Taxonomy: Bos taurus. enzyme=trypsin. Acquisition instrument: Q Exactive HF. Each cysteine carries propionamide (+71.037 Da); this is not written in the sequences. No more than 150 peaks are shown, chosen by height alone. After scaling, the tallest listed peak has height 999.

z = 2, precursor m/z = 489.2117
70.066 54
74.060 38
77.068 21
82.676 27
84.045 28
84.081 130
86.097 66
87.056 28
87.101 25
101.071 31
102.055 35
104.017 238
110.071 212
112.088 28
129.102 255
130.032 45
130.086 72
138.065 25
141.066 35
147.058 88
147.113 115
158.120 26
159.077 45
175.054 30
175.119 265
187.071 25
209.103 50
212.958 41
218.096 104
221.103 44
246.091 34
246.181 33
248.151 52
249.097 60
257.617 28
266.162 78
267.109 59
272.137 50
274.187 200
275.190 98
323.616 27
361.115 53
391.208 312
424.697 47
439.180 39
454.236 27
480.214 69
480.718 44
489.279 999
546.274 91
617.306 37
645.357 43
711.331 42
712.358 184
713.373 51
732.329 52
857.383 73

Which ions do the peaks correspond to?
129.10 is y1-H2O, 84.08 is Imm-K-NH3, 147.11 is y1, 218.10 is a2, 546.27 is y4, 147.06 is a1, 130.09 is y1-NH3, 480.21 is prec-H2O++, 70.07 is Imm-P, 361.12 is b3, 732.33 is y6, 480.72 is prec-H2O++ isotope, 617.31 is y5, 246.09 is b2, 101.07 is Imm-Q, 84.05 is Imm-Q-NH3

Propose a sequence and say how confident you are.
CADAPCQK [very strong]

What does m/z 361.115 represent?
m/z 361.115 is labelled b3, which refers to the first 3 residues (CAD), charge 1+.

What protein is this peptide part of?
Dihydropyrimidine dehydrogenase [NADP(+)] (DPYD, Q28007), residues 82 to 89.

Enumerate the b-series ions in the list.
b2 and b3.